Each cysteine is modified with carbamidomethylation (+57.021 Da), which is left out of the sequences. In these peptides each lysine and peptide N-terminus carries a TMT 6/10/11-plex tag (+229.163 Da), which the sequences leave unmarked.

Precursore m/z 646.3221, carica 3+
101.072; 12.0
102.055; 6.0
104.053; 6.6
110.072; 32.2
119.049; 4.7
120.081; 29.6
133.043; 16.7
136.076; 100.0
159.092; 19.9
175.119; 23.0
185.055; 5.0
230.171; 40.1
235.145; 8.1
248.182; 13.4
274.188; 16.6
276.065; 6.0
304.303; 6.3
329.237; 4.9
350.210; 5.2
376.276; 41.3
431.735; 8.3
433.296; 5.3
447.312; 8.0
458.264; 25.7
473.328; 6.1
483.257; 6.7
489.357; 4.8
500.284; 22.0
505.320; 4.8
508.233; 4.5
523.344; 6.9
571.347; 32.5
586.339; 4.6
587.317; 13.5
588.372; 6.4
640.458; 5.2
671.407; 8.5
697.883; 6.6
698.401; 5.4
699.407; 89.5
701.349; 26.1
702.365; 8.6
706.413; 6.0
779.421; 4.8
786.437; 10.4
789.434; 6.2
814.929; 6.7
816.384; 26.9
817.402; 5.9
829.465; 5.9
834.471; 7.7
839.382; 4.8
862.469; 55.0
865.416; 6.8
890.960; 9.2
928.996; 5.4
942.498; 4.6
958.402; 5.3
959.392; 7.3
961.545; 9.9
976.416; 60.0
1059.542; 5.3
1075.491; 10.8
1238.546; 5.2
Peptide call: PMLQYVCDNSPEVR (secure, 99%)
Elemental formula: C80[13C]4H134N21[15N]O26S2 | Share of listed intensity explained: 62% | Backbone bonds with an ion: 10 of 13 | Protein match: Importin 5 (Ipo5, A0ABK0LAL4) | Protein positions: 1054-1067 | Neutral mass: 1935.944 Da | Order taken from the database: P1-M2, D8-N9, P11-E12
Explained peaks:
101.072; 12.0 immonium Q
102.055; 6.0 immonium E
104.053; 6.6 immonium M
110.072; 32.2 none
119.049; 4.7 none
120.081; 29.6 none
133.043; 16.7 immonium C(cam)
136.076; 100.0 immonium Y
159.092; 19.9 none
175.119; 23.0 y1
185.055; 5.0 none
230.171; 40.1 intact tag
235.145; 8.1 none
248.182; 13.4 none
274.188; 16.6 y2
276.065; 6.0 int. CD
304.303; 6.3 none
329.237; 4.9 none
350.210; 5.2 none
376.276; 41.3 none
431.735; 8.3 none
433.296; 5.3 none
447.312; 8.0 none
458.264; 25.7 b2
473.328; 6.1 none
483.257; 6.7 y4-NH3
489.357; 4.8 none
500.284; 22.0 y4
505.320; 4.8 none
508.233; 4.5 none
523.344; 6.9 none
571.347; 32.5 b3
586.339; 4.6 none
587.317; 13.5 y5
588.372; 6.4 none
640.458; 5.2 none
671.407; 8.5 none
697.883; 6.6 none
698.401; 5.4 none
699.407; 89.5 b4
701.349; 26.1 none
702.365; 8.6 none
706.413; 6.0 none
779.421; 4.8 none
786.437; 10.4 none
789.434; 6.2 none
814.929; 6.7 none
816.384; 26.9 y7
817.402; 5.9 none
829.465; 5.9 none
834.471; 7.7 a5
839.382; 4.8 none
862.469; 55.0 b5
865.416; 6.8 none
890.960; 9.2 none
928.996; 5.4 none
942.498; 4.6 none
958.402; 5.3 y8-H2O
959.392; 7.3 y8-NH3
961.545; 9.9 b6
976.416; 60.0 y8
1059.542; 5.3 none
1075.491; 10.8 y9
1238.546; 5.2 y10

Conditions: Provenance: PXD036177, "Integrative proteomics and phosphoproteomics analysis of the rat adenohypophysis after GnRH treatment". The specimen is from Rattus norvegicus. Recorded for this sample: material: adenohypophysis; multiplexed conditions: negative control and GnRH (gonadorelin) treated. Protein cleavage by trypsin. MS instrument: Q Exactive HF | fragmentation: HCD.